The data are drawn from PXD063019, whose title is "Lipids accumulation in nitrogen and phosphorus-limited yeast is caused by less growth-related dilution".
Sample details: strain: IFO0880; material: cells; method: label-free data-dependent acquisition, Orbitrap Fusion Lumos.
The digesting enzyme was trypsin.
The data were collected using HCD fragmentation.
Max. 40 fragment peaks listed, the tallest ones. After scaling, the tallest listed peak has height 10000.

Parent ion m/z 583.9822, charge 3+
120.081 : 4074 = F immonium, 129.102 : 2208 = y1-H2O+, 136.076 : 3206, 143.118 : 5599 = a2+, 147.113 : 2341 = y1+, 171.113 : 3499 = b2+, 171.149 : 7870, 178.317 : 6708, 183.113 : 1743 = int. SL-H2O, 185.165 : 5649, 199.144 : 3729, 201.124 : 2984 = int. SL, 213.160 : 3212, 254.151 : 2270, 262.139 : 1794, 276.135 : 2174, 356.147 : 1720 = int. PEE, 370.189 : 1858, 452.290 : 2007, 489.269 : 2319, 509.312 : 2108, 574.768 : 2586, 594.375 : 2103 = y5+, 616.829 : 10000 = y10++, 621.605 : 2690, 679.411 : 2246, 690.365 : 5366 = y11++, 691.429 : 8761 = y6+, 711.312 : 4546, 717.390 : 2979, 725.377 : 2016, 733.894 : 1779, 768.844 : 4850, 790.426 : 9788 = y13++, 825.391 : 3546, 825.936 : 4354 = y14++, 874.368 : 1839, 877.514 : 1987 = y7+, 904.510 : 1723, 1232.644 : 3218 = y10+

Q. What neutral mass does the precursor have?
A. M = (m/z − 1.00728) × 3 = 1748.925 Da.

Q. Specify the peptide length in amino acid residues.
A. Peptide length = 15 residues.

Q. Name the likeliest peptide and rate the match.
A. {"VASLFPEEWPPRPPK": 0.99}

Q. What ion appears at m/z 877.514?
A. Assignment for m/z 877.514: y7+, i.e. the last 7 residues (WPPRPPK), charge 1+.

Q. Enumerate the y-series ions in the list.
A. y1, y5, y6, y7, y10, y11, y13 and y14.